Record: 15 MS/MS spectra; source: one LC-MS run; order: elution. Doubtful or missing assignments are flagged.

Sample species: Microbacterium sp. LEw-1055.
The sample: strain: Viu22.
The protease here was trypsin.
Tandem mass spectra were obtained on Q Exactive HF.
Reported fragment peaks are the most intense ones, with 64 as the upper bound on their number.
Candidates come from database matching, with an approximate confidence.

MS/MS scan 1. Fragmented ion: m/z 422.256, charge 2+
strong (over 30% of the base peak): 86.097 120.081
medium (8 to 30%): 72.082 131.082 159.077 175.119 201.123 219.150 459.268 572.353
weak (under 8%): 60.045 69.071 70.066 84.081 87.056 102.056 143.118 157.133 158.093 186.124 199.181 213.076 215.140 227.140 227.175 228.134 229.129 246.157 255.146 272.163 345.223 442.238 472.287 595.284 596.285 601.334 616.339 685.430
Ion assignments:
* 175.119 = y1+ +R
* 246.157 = y2+ +A
* 345.223 = y3+ +V
* 459.268 = y4+ +N
* 572.353 = y5+ +L
* 685.430 = y6+ +I
* 159.077 = b2+ +SA
* 272.163 = b3+ +I
* 158.093 = y1-NH3+
* 229.129 = y2-NH3+
* 442.238 = y4-NH3+
* 60.045 = a1+
* 131.082 = a2+
* 199.181 = internal IL-CO
* 227.175 = internal IL
* 228.134 = internal LN
* 72.082 = Imm-V
* 86.097 = Imm-L/I
* 87.056 = Imm-N
Ranking:
#1 SAILNVAR | 0.99
Backbone bonds with an ion: 6 of 7
Neutral mass: 842.497 Da
Order taken from the database: S1-A2

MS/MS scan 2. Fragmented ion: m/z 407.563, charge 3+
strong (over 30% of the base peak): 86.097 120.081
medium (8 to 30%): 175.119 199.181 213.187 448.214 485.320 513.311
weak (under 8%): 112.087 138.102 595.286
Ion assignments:
* 175.119 = y1+ +R
* 448.214 = y4+ +ASD
* 595.286 = y5+ +F
* 513.311 = b5+
* 485.320 = a5+
* 86.097 = Imm-L/I
* 112.087 = Imm-R-NH3
* 120.081 = Imm-F
Ranking:
#1 RSAVVIFASDR | 0.90
Backbone bonds with an ion: 4 of 10
Neutral mass: 1219.667 Da
Order taken from the database: R1-V5, A8-D10

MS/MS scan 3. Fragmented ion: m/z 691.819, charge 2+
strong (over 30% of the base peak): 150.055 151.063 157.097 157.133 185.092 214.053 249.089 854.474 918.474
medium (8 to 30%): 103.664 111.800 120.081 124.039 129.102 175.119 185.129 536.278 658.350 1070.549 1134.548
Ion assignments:
* 175.119 = y1+ +R
* 536.278 = y4+ +M(+15.99)LT
* 918.474 = y8+
* 1134.548 = y10+ +TD
* 249.089 = b2+ +TM(+15.99)
* 658.350 = y6-CH4SO+
* 854.474 = y8-CH4SO+
* 1070.549 = y10-CH4SO+
* 185.092 = b2-CH4SO+
Ranking:
#1 TM(+15.99)TDPVADM(+15.99)LTR | 0.90
Backbone bonds with an ion: 4 of 11
Neutral mass: 1381.623 Da
Order taken from the database: T1-M2, T3-D4, P5-D8, M9-T11

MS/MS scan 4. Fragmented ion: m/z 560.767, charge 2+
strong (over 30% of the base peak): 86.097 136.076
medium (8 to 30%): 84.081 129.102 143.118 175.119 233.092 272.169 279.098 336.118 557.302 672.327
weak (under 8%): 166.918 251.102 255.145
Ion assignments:
* 175.119 = y1+ +R
* 272.169 = y2+ +P
* 557.302 = y5+ +GEV
* 672.327 = y6+ +D
* 279.098 = b2+ +YD
* 336.118 = b3+ +G
* 255.145 = y2-NH3+
* 251.102 = a2+
* 86.097 = Imm-L/I
* 136.076 = Imm-Y
Ranking:
#1 YDGIDGEVPR | 0.99
Backbone bonds with an ion: 6 of 9
Neutral mass: 1119.519 Da
Order taken from the database: Y1-D2, G6-V8

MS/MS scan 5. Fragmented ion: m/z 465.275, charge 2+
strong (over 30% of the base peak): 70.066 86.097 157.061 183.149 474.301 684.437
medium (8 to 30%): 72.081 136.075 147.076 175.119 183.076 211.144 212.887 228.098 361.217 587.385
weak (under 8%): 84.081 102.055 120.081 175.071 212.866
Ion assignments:
* 175.119 = y1+ +R
* 361.217 = y3+ +SV
* 474.301 = y4+ +L
* 587.385 = y5+ +L
* 684.437 = y6+ +P
* 175.071 = b2+ +SS
* 157.061 = b2-H2O+
* 228.098 = b3-H2O+
* 147.076 = a2+
* 183.149 = internal PL-CO
* 211.144 = internal PL
* 70.066 = Imm-P
* 72.081 = Imm-V
* 86.097 = Imm-L/I
Ranking:
#1 SSAPLLSVR | 0.90
Backbone bonds with an ion: 6 of 8
Neutral mass: 928.535 Da
Order taken from the database: S7-V8

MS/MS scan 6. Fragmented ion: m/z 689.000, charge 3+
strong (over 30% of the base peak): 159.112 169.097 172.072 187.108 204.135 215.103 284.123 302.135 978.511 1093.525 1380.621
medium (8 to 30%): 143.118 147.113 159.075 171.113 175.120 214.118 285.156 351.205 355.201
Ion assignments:
* 147.113 = y1+ +K
* 204.135 = y2+ +G
* 351.205 = y3+ +F
* 978.511 = y9+
* 1093.525 = y10+ +D
* 1380.621 = y13+ +SAE
* 215.103 = b2+ +VD
* 302.135 = b3+ +S
* 284.123 = b3-H2O+
* 187.108 = a2+
* 143.118 = internal GL-CO
* 159.075 = internal SA
* 171.113 = internal GL
* 172.072 = internal NG
* 214.118 = internal VN
* 285.156 = internal NGL
Ranking:
#1 VDSVNGLSAEDAGDRVEFGK | 0.90
Backbone bonds with an ion: 8 of 19
Neutral mass: 2063.978 Da
Order taken from the database: V1-D2, V4-L7, S8-E10, A12-E17

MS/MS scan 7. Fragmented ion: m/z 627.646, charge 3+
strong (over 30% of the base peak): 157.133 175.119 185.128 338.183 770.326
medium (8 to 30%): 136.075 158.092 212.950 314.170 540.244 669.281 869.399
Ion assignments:
* 175.119 = y1+ +R
* 338.183 = y2+ +Y
* 540.244 = y4+ +SD
* 669.281 = y5+ +E
* 770.326 = y6+ +T
* 869.399 = y7+ +V
* 185.128 = b2+ +LA
* 314.170 = b3+ +E
* 158.092 = y1-NH3+
* 157.133 = a2+
* 136.075 = Imm-Y
Ranking:
#1 LAEVSPATGSVVTESDYR | 0.90
Backbone bonds with an ion: 8 of 17
Neutral mass: 1879.916 Da
Order taken from the database: L1-A2, V4-V11, S15-D16

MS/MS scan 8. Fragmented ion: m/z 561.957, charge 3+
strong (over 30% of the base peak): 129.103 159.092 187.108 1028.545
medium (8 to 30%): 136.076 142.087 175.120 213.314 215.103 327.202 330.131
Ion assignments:
* 175.120 = y1+ +R
* 1028.545 = y9+
* 215.103 = b2+ +DV
* 330.131 = b3+ +D
* 187.108 = a2+
* 327.202 = internal PTK
* 159.092 = Imm-W
Ranking:
#1 DVDPTKPTPAWMVAR | 0.90
Backbone bonds with an ion: 4 of 14
Neutral mass: 1682.849 Da
Order taken from the database: D1-V2, P4-K6, P7-A14

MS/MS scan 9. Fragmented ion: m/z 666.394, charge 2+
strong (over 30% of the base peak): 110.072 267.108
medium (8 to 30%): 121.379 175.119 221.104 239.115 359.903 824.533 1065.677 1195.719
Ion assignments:
* 175.119 = y1+ +R
* 824.533 = y7+
* 1065.677 = y10+ +GAL
* 267.108 = b2+ +HE
* 239.115 = a2+
* 110.072 = Imm-H
Ranking:
#1 HEGALQLPVVIR | 0.90
Backbone bonds with an ion: 3 of 11
Neutral mass: 1330.773 Da
Order taken from the database: H1-E2, G3-L5, Q6-I11

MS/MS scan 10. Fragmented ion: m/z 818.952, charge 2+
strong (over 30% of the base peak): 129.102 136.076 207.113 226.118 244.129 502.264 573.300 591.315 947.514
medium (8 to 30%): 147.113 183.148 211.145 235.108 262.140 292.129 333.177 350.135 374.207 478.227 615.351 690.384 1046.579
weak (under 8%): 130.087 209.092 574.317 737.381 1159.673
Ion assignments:
* 147.113 = y1+ +K
* 262.140 = y2+ +D
* 333.177 = y3+ +A
* 574.317 = y5+ +QI
* 737.381 = y6+ +Y
* 947.514 = y8+ +PI
* 1046.579 = y9+ +V
* 1159.673 = y10+ +L
* 235.108 = b2+ +AY
* 350.135 = b3+ +D
* 478.227 = b4+ +K
* 591.315 = b5+ +L
* 690.384 = b6+ +V
* 129.102 = y1-H2O+
* 130.087 = y1-NH3+
* 244.129 = y2-H2O+
* 573.300 = b5-H2O+
* 207.113 = a2+
* 183.148 = internal PI-CO
* 211.145 = internal PI
* 292.129 = internal YQ
* 374.207 = internal PIY
* 502.264 = internal PIYQ
* 615.351 = internal PIYQI
* 136.076 = Imm-Y
Ranking:
#1 AYDKLVPIYQIADK | 0.99
Backbone bonds with an ion: 10 of 13
Neutral mass: 1635.889 Da
Order taken from the database: A1-Y2, P7-I8, Q10-I11

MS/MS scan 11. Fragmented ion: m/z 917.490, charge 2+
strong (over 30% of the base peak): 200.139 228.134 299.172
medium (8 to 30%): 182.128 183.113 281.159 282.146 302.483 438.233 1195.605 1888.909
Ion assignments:
* 438.233 = y4+
* 1195.605 = y12+
* 228.134 = b2+ +QV
* 299.172 = b3+ +A
* 281.159 = b3-H2O+
* 282.146 = b3-NH3+
* 200.139 = a2+
Ranking:
#1 QVAIVGASVNGATLDGSFK | 0.60
Neutral mass: 1832.965 Da

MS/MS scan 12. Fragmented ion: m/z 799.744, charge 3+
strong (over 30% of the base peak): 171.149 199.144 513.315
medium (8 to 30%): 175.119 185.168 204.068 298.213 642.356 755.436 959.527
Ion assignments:
* 175.119 = y1+ +R
* 513.315 = y4+ +PLQ
* 642.356 = y5+ +E
* 755.436 = y6+ +L
* 959.527 = y8+ +GF
* 199.144 = b2+ +VV
* 298.213 = b3+ +V
* 171.149 = a2+
Ranking:
#1 VVVIDEADHMSELGFLEPLQR | 0.90
Backbone bonds with an ion: 7 of 20
Neutral mass: 2396.210 Da
Order taken from the database: I4-L13, G14-F15, P18-Q20

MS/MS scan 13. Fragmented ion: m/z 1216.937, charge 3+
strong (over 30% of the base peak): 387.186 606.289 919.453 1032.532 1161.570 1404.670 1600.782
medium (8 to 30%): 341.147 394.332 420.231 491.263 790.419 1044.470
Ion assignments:
* 420.231 = y4+
* 491.263 = y5+ +A
* 606.289 = y6+ +D
* 790.419 = y8+ +LA
* 919.453 = y9+ +E
* 1032.532 = y10+ +I
* 1161.570 = y11+ +E
* 1404.670 = y13+ +GW
* 1600.782 = y15+ +PV
* 387.186 = internal IGTD
Ranking:
#1 LVIGTDATYAPNEFKDAAGNPVGWEIELADAMAAK | 0.90
Backbone bonds with an ion: 9 of 34
Neutral mass: 3647.789 Da
Order taken from the database: L1-N20, P21-V22, G23-W24, L28-A29, M32-K35

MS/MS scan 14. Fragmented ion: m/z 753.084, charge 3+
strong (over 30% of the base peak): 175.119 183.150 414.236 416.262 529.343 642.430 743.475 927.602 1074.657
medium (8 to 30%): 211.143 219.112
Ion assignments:
* 175.119 = y1+ +R
* 416.262 = y4+ +GLA
* 529.343 = y5+ +I
* 642.430 = y6+ +L
* 743.475 = y7+ +T
* 927.602 = y9+ +AI
* 1074.657 = y10+ +F
* 414.236 = b5+
* 183.150 = internal PI-CO
* 211.143 = internal PI
* 219.112 = internal FA
Ranking:
#1 VAATAVDGC(+57.02)GAPIFAITLIGLAR | 0.90
Backbone bonds with an ion: 8 of 22
Neutral mass: 2256.230 Da
Order taken from the database: V1-A5, V6-I13, A15-I16, G20-A22

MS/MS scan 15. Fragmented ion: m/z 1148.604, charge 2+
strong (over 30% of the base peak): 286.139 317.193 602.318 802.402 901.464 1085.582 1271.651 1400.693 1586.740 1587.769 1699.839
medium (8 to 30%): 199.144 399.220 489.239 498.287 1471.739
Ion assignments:
* 317.193 = y3+ +AAR
* 489.239 = y5+ +GD
* 602.318 = y6+ +L
* 802.402 = y8+ +AE
* 901.464 = y9+ +V
* 1085.582 = y11+ +AL
* 1271.651 = y13+ +GE
* 1400.693 = y14+ +E
* 1471.739 = y15+ +A
* 1586.740 = y16+ +D
* 1699.839 = y17+ +L
* 199.144 = b2+ +VV
* 286.139 = internal IGD
* 399.220 = internal IGDL
Ranking:
#1 VVIGDLLDAEGEALVAELGDAAR | 0.99
Backbone bonds with an ion: 12 of 22
Neutral mass: 2295.193 Da
Order taken from the database: I3-L6, G11-E12, A13-L14, A16-E17, G19-D20, A21-R23